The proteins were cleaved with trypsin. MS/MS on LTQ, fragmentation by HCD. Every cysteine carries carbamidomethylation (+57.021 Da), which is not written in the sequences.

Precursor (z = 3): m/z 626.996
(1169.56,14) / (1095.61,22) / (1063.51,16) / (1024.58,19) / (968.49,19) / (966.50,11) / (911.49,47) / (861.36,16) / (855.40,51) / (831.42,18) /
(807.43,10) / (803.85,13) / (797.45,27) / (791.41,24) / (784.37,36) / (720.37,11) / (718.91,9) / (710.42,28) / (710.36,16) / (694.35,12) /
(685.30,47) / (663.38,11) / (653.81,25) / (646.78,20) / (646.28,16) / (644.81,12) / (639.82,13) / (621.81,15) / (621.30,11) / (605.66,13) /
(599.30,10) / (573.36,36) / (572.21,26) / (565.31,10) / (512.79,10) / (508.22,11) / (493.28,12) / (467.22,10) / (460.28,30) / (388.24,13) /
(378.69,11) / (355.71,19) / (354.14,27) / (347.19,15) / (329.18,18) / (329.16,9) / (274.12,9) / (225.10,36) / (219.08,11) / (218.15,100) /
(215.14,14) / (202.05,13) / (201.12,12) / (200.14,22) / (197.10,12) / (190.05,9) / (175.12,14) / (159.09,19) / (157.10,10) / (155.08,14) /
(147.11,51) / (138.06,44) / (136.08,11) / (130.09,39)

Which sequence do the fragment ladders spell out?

The uncharged mass of the precursor at m/z 626.996 (3+) is 1877.966 Da.

Stepping through the y ions from the C-terminus, beginning from water plus a proton (19.018):
y1 147.11: +128.09 = K
y2 218.15: +71.04 = A
y3 347.19: +129.04 = E
y4 460.28: +113.09 = L/I
y5 573.36: +113.08 = L/I
y6 710.42: +137.06 = H
y7 797.45: +87.03 = S
y8 911.49: +114.04 = N
y9 1024.58: +113.09 = L/I
y10 1095.61: +71.03 = A
From the final y ion to the full peptide (MH+): 783.36 = a stretch of undetermined residues

We read the b series from the N-terminus, starting from a proton (1.007):
b2 219.08: +218.07 = perhaps A + M(+15.99), or M + S (order unknown)
b 572.21: +353.13 = a stretch of undetermined residues
b 685.30: +113.09 = L/I
b 784.37: +99.07 = V
b 855.40: +71.03 = A
b 968.49: +113.09 = L/I
b 1169.56: +201.07 = perhaps N + S (order unknown)

These singly charged ions give only part of the sequence: [218.07 Da][353.13 Da]LVALNSHLLEAK. L stands for leucine or isoleucine, which have the same mass.

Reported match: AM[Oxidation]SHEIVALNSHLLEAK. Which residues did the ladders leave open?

- AM[Oxidation]: calculated 218.073, observed 218.07
- SHE: calculated 353.134, observed 353.13
Its calculated mass is 1877.967 Da, and the precursor gives 1877.966.

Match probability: 99%
Ions assigned:
y1-NH3: 130.09
y1: 147.11
b2-CH4SO: 155.08
int SH-CO: 197.10
y2-H2O: 200.14
y2-NH3: 201.12
y2: 218.15
b2: 219.08
int SH: 225.10
y3-H2O: 329.18
y3: 347.19
int SHE: 354.14
y6²⁺: 355.71
y4: 460.28
int SHEI: 467.22
int HLLE: 493.28
b5-CH4SO: 508.22
y9²⁺: 512.79
b5: 572.21
y5: 573.36
precursor-CH4SO³⁺: 605.66
b6-CH4SO: 621.30
b12-H2O²⁺: 644.81
b12²⁺: 653.81
b6: 685.30
b13²⁺: 710.36
y6: 710.42
y13²⁺: 718.91
b7-CH4SO: 720.37
b7: 784.37
b8-CH4SO: 791.41
y7: 797.45
b15²⁺: 831.42
b8: 855.40
y8: 911.49
b9: 968.49
y9: 1024.58
y10: 1095.61
b11: 1169.56